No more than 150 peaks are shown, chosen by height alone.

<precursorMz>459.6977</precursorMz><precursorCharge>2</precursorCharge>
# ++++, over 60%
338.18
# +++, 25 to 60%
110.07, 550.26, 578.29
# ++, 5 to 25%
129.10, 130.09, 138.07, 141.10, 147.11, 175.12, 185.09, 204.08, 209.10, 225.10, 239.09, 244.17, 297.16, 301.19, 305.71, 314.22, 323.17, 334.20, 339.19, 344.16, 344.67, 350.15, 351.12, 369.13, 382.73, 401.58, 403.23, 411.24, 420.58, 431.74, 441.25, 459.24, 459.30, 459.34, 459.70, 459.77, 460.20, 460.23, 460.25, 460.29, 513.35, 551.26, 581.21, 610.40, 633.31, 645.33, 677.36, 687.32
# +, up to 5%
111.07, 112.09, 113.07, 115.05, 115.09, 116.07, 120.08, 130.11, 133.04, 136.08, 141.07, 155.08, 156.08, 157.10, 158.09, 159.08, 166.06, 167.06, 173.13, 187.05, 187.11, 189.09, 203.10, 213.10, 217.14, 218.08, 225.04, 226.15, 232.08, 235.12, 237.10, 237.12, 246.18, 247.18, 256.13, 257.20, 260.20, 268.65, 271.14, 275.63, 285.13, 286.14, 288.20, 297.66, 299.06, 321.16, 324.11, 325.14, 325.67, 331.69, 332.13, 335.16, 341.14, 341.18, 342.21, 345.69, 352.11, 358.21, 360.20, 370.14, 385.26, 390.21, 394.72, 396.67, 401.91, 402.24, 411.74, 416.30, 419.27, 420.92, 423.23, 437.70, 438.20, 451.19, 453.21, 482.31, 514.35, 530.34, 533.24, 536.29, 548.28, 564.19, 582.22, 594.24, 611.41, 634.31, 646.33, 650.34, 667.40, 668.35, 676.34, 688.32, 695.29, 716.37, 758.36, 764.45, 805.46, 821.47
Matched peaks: y1 +R = 175.12 | y2 +Y = 338.18 | y3 +D = 453.21 | y4 +P = 550.26 | y4^2 = 275.63 | y5 +H = 687.32 | y5^2 = 344.16 | y6 +A = 758.36 | b2 +C[Carbamidomethyl]A = 232.08 | b3 +H = 369.13 | b5 +PD = 581.21 | y1-17 = 158.09 | y2-17 = 321.16 | y4-17 = 533.24 | y5-18^2 = 335.16 | b3-18 = 351.12 | a1 = 133.04 | a2 = 204.08 | a3 = 341.14 | precursor-17^2 = 451.19 | precursor^2 = 459.70 | int AH = 209.10 | int HP = 235.12 | int HPD = 350.15 | H immonium = 110.07 | R-17 immonium = 112.09 | Y immonium = 136.08 | H immonium M+1 = 111.07 | y2 M+1 = 339.19 | y5^2 M+1 = 344.67 | b3 M+1 = 370.14 | precursor^2 M+1 = 460.20 | y4 M+1 = 551.26 | b5 M+1 = 582.22 | y5 M+1 = 688.32
Match: C[Carbamidomethyl]AHPDYR
Certainty: 0.99
Alternative assignments: n/a
Modifications: carbamidomethylation on C1 | Molecular formula: C38H55N13O12S | Monoisotopic mass: 917.3814 Da | Cleavages seen: 6 of 6 | Taxon: Phaffia rhodozyma | Observed mass: 917.381 Da | Order not fixed by the main ion series: none

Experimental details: The biological material was derived from Phaffia rhodozyma. Sample details: strain: CBS 6938; material: cells; time: 12 h culture; extract: K-ε-GG ubiquitin remnant peptide enrichment. Proteolysis was carried out with trypsin. Mass spectrometer: Q Exactive HF-X. Fragmentation method: HCD.